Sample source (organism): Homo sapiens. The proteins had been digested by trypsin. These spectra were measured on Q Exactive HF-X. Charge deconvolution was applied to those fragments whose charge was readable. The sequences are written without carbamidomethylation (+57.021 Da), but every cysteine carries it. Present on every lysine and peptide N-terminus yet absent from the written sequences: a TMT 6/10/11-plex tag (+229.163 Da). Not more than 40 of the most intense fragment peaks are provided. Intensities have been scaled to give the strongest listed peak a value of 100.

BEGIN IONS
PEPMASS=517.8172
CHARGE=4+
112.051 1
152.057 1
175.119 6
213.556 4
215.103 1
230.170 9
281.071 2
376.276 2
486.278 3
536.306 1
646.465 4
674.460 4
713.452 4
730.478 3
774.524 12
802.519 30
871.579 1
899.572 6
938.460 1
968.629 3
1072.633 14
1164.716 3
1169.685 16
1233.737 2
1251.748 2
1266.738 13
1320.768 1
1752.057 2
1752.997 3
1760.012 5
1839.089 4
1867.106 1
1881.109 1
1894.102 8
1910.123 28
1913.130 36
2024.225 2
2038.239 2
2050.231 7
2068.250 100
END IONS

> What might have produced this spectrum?
SKQPPPASSPTKR
Confidence: near certain, 99%
Runners-up: -

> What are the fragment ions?
y1 = 175.12, y4 = 730.48, y8 = 1072.63, y9 = 1169.69, y10 = 1266.74, y12 = 1752.06, b2 = 674.46, b3 = 802.52, b4 = 899.57, b7 = 1164.72, b8 = 1251.75, y4-NH3 = 713.45, b8-H2O = 1233.74, b9-H2O = 1320.77, a2 = 646.47, a3 = 774.52, a4 = 871.58, parent = 2068.25, tag ion = 230.17

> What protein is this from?
Beta/gamma crystallin domain-containing protein 1 (CRYBG1, Q9Y4K1), residues 503 to 515.

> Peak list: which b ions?
b2, b3, b4, b7 and b8.

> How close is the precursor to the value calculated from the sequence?
Theoretical m/z 517.8175; mass error -0.6 ppm.